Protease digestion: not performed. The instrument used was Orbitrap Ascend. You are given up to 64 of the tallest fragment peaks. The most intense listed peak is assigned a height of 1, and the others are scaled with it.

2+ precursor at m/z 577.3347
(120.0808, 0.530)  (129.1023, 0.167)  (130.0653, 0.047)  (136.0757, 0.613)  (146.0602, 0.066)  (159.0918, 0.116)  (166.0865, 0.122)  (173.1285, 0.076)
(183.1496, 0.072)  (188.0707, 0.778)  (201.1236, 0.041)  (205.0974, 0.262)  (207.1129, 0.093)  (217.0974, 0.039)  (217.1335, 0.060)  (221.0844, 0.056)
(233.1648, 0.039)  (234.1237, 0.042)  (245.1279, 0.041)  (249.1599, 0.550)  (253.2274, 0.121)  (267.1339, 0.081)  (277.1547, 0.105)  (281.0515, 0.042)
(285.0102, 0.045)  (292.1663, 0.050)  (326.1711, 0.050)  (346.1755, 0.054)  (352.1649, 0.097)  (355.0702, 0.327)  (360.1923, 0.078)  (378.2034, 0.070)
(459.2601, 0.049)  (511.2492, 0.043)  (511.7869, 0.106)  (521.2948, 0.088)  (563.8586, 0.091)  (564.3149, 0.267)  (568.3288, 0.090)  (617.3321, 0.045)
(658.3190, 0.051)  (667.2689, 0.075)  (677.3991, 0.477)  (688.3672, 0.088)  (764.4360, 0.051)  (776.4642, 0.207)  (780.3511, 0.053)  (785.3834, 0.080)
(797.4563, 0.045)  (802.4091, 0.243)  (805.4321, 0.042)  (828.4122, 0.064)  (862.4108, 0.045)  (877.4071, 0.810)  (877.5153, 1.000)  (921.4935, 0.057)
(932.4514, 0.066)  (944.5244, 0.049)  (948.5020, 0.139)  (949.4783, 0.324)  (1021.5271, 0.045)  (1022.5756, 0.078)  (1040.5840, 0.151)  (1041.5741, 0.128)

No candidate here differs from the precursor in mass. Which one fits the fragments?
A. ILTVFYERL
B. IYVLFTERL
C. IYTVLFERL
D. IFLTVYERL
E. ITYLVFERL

C, that is, IYTVLFERL. b and y ions matched: 3 for A, 5 for B, 9 for C, 3 for D and 6 for E.

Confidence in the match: 99%
Assigned peaks: 120.0808 [imm(F)]; 136.0757 [imm(Y)]; 173.1285 [TV-28 internal]; 201.1236 [TV internal]; 249.1599 [a(2)]; 277.1547 [b(2)]; 360.1923 [b(3)-18]; 378.2034 [b(3)]; 459.2601 [b(4)-18]; 511.7869 [b(8)^2]; 564.3149 [y(4)]; 568.3288 [p-18^2]; 677.3991 [y(5)]; 776.4642 [y(6)]; 877.5153 [y(7)]; 1022.5756 [b(8)]; 1040.5840 [y(8)]